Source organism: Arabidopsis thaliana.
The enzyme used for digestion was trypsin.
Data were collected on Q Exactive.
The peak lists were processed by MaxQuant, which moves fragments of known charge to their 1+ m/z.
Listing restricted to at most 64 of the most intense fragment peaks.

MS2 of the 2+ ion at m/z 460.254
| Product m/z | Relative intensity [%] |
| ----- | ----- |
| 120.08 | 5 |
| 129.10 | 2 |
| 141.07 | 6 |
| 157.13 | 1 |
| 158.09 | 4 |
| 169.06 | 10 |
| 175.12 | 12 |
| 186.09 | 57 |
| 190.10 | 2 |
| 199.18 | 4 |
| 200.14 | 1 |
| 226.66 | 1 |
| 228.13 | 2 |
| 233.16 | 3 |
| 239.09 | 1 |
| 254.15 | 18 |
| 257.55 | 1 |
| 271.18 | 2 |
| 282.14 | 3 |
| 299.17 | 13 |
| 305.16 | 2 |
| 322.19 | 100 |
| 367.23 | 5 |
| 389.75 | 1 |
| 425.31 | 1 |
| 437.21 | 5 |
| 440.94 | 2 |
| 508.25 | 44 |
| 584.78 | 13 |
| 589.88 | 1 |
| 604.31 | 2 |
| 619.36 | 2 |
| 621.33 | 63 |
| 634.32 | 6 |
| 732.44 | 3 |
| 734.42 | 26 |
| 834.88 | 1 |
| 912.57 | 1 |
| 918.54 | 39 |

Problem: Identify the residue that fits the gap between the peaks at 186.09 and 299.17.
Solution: The two peaks differ by 113.08; this matches leucine or isoleucine (L/I), residue mass 113.08.

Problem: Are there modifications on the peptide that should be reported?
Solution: The answer is no.

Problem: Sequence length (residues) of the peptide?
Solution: A total of 8 residues.

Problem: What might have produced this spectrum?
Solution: ANILADFR
Confidence in the match: 99%

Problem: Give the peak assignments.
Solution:
175.12 → y1
322.19 → y2
437.21 → y3
508.25 → y4
621.33 → y5
734.42 → y6
186.09 → b2
299.17 → b3
305.16 → y2-NH3
604.31 → y5-NH3
169.06 → b2-NH3
282.14 → b3-NH3
158.09 → a2
271.18 → a3
200.14 → int(NI-CO)
228.13 → int(NI)
120.08 → imm F

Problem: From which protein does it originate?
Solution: DEAD-box ATP-dependent RNA helicase 22 (RH22, Q944S1), residues 464 to 471 (other genes whose proteins hold it: 5).

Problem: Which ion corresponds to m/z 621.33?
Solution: m/z 621.33 is due to y5, that is, the last 5 residues (LADFR), charge 1+.